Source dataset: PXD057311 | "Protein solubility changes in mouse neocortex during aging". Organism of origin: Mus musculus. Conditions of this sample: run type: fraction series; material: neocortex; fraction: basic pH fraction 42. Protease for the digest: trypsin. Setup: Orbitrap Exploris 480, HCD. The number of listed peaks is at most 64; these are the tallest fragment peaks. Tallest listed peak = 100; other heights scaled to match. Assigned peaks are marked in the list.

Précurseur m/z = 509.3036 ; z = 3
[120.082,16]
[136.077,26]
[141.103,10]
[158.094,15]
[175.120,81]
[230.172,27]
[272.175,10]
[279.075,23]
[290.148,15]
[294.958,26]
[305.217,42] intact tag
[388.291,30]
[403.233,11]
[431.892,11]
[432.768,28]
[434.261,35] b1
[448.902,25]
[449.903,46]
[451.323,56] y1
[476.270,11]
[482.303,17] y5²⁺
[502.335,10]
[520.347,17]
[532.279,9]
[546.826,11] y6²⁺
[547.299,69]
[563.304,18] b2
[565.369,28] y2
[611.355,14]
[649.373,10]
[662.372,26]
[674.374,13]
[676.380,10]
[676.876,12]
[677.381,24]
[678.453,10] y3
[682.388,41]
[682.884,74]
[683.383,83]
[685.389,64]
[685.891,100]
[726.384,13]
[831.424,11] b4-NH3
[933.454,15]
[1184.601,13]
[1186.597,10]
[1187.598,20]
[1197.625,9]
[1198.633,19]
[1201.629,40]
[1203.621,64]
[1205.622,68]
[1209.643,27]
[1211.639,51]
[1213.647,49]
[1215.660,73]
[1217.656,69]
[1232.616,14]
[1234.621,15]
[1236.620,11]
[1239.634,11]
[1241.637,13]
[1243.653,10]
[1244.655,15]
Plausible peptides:
#1 (+304.21)-EEERLNK(+304.21) (90%)
Elemental formula: C53[13C]14H114N14[15N]4O21 | Share of listed intensity explained: 12% | From protein: Very-long-chain (3R)-3-hydroxyacyl-CoA dehydratase 3 (Hacd3, Q8K2C9)